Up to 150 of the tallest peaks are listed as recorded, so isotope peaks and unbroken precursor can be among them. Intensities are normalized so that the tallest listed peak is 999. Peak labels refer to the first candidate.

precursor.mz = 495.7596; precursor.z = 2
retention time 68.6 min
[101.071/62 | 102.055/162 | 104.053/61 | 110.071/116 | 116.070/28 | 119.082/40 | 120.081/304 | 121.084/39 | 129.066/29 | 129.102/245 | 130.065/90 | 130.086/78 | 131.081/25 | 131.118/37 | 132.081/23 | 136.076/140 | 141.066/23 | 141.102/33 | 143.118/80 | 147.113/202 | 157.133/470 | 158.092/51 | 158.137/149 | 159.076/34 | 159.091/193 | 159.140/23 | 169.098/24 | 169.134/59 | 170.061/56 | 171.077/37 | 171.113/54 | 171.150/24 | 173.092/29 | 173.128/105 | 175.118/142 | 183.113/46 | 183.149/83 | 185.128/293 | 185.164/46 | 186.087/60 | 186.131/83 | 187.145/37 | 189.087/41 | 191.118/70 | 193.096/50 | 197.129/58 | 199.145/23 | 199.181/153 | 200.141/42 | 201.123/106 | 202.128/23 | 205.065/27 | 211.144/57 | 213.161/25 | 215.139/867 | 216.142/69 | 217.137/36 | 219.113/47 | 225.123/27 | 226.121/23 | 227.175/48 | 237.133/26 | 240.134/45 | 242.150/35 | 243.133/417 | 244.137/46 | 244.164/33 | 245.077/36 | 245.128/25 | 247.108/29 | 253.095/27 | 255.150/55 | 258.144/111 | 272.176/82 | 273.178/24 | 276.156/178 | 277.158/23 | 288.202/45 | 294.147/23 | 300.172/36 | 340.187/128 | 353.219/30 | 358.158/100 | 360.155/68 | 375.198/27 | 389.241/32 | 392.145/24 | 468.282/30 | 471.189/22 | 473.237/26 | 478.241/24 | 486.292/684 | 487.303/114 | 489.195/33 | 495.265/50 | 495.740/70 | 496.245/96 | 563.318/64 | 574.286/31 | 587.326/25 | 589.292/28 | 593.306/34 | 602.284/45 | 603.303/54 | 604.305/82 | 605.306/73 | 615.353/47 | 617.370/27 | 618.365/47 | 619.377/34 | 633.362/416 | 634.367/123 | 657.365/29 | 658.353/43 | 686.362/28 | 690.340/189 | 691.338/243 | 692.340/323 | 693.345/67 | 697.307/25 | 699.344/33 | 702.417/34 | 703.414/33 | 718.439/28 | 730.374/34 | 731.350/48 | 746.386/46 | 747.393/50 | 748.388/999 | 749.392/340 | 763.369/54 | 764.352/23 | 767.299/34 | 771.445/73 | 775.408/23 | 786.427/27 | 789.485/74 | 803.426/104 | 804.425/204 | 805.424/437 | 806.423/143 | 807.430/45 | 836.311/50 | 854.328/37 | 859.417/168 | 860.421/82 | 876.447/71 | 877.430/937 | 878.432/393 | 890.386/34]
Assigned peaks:
* 147.113 = y1
* 276.156 = y2
* 389.241 = y3
* 486.292 = y4
* 633.362 = y5
* 748.388 = y6
* 877.430 = y7
* 243.133 = b2
* 358.158 = b3
* 602.284 = b5
* 129.102 = y1-H2O
* 130.086 = y1-NH3
* 258.144 = y2-H2O
* 468.282 = y4-H2O
* 615.353 = y5-H2O
* 730.374 = y6-H2O
* 859.417 = y7-H2O
* 225.123 = b2-H2O
* 215.139 = a2
* 574.286 = a5
* 183.149 = int PI-CO
* 211.144 = int PI
* 245.077 = int ED
* 245.128 = int FP
* 340.187 = int PIE
* 360.155 = int DFP
* 392.145 = int EDF
* 473.237 = int DFPI
* 489.195 = int EDFP
* 102.055 = imm E
* 120.081 = imm F
* 121.084 = imm F 13C
* 216.142 = a2 13C
* 244.137 = b2 13C
* 277.158 = y2 13C
* 634.367 = y5 13C
* 749.392 = y6 13C
* 860.421 = y7-H2O 13C
* 878.432 = y7 13C
Peptide candidates:
1. IEDFPIEK (0.99)
PTMs: none
Molecular formula: C46H71N9O15
Error: -2.3 ppm
Share of listed intensity explained: 50%
Measured neutral mass: 989.505 Da
Residues the ladder does not order: none

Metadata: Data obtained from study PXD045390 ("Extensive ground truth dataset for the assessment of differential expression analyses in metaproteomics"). Enzymatic digestion was performed using trypsin. Which instrument and fragmentation? Orbitrap Exploris 480 and HCD.